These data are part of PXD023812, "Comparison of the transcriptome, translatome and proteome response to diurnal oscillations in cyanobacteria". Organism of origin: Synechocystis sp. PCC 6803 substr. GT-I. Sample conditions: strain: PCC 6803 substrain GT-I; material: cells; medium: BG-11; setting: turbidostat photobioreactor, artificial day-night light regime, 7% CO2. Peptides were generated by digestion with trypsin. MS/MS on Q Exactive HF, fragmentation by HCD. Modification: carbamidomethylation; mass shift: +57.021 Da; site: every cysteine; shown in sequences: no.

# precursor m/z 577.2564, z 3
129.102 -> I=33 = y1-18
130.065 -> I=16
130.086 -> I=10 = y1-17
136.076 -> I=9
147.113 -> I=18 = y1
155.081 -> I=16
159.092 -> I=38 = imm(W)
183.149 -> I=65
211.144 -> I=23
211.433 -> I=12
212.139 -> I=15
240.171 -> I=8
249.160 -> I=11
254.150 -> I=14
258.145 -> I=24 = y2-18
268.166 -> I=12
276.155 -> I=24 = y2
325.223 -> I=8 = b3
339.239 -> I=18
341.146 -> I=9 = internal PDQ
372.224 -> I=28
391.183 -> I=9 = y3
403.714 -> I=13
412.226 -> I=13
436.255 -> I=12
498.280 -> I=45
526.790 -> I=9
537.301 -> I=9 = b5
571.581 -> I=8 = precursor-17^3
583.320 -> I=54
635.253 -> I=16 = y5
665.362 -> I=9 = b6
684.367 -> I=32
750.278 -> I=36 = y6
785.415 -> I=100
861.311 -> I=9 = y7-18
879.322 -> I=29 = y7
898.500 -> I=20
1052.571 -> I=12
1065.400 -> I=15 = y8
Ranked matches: {"(+26)-LGKPDQWEDDEDEK": "more likely than not, 80%"}
Observed mass: 1728.747 Da